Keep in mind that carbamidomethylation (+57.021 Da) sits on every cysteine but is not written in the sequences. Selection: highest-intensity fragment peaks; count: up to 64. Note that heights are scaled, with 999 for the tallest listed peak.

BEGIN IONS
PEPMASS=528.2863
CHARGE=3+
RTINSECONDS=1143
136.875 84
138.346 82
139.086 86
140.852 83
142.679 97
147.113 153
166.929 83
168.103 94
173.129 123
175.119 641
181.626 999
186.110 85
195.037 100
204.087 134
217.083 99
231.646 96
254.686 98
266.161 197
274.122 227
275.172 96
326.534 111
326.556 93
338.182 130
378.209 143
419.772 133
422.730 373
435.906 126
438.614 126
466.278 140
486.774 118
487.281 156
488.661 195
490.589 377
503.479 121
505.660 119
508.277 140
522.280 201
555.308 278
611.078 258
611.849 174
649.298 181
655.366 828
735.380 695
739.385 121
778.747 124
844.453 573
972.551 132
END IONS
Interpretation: LCSLHKPGGSGLTGAK
Certainty: 99%
Formula: C67H115N21O21S
Theoretical neutral mass: 1581.8297 Da
Marked peaks: 147.113 [y1]; 266.161 [internal HK]; 274.122 [b2]; 275.172 [y3]; 338.182 [internal SLH]; 422.730 [y10^2+]; 466.278 [internal SLHK]; 486.774 [y11^2+]; 490.589 [y15^3+]; 522.280 [precursor-H2O^3+]; 555.308 [y12^2+]; 611.849 [y13^2+]; 655.366 [y14^2+]; 735.380 [y15^2+]; 739.385 [b6]; 844.453 [y10]; 972.551 [y11]

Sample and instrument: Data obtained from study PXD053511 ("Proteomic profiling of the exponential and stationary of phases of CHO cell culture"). Species: Cricetulus griseus. Proteins were subjected to digestion with trypsin. The instrument in this experiment was Orbitrap Eclipse; ions were fragmented by HCD.